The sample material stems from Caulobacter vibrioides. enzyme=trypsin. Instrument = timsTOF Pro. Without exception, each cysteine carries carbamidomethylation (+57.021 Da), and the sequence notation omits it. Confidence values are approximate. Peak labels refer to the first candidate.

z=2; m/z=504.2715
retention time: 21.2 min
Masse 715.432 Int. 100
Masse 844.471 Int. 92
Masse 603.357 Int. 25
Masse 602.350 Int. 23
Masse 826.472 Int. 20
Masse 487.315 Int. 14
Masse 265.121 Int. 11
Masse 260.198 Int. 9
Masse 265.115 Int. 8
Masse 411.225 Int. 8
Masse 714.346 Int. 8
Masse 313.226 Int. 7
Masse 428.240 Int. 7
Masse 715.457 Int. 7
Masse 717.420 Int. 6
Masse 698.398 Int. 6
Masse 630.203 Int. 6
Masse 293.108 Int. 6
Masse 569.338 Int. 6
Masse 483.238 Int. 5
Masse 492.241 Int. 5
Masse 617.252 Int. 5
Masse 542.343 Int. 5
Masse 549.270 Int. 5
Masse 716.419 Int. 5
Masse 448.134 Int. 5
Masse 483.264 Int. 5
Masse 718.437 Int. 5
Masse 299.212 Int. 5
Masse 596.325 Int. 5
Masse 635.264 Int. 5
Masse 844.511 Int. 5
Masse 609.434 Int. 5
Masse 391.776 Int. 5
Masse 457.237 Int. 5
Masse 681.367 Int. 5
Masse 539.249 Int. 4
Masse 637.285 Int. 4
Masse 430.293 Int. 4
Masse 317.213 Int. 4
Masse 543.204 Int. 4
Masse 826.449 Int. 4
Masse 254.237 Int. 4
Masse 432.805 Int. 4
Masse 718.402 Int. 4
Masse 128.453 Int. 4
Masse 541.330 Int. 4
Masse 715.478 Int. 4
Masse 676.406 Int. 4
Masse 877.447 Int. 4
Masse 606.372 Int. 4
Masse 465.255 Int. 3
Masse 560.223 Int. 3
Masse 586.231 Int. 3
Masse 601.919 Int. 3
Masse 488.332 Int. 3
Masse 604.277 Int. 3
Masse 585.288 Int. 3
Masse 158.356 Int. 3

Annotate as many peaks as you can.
{"260.198": "y2", "317.213": "y3", "430.293": "y4", "487.315": "y5", "602.350": "y6", "715.432": "y7", "844.471": "y8", "293.108": "b2", "698.398": "y7-NH3", "826.472": "y8-H2O", "560.223": "b5-H2O", "265.121": "a2"}

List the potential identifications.
YELDGLGLK, probability 0.99

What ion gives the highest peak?
m/z 715.432 represents y7, namely the last 7 residues (LDGLGLK), charge 1+.